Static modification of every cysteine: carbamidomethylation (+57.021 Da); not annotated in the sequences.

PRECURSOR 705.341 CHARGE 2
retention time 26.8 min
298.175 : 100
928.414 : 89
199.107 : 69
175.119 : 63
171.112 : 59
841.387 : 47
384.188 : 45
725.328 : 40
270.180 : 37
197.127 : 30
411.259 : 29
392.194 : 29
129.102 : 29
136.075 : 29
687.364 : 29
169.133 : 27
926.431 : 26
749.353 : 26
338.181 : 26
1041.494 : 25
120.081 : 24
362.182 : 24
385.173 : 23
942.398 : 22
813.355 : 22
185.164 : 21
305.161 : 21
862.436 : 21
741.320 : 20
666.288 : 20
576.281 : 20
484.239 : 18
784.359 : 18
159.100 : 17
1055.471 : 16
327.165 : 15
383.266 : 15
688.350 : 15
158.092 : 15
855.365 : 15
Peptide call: PTGEVIFGGETM[+15.9949]R
Confidence: 0.99
Also possible: nothing close
Modified residues: oxidation on M12; Calculated monoisotopic mass: 1408.6657 Da; Bond coverage: 6 of 12; Taxon: Arabidopsis thaliana; Measured neutral mass: 1408.667 Da; Residues the ladder does not order: P1-T2, G3-E4, G8-M12
Labelled peaks: 175.119 y1 +R, 666.288 y6, 813.355 y7 +F, 926.431 y8 +I, 199.107 b2 +PT, 385.173 b4 +GE, 484.239 b5 +V, 158.092 y1-NH3, 749.353 y7-CH4SO, 862.436 y8-CH4SO, 171.112 a2, 120.081 F immonium

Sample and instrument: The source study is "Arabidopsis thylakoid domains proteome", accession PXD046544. Species sampled: Arabidopsis thaliana. The study maps the protein composition of thylakoid membrane domains (grana, grana margins or connecting domain, curvature, stroma lamellae) in Arabidopsis. Thylakoids were fractionated by digitonin solubilisation and differential centrifugation, and fractions were analysed by shotgun proteomics. The two runs here are a grana and a stroma lamellae fraction. Recorded for this sample: strain: Col-0; genotype: wild type; material: thylakoid grana fraction. Peptides were generated by digestion with trypsin. Fragmentation by HCD; spectra measured on Q Exactive.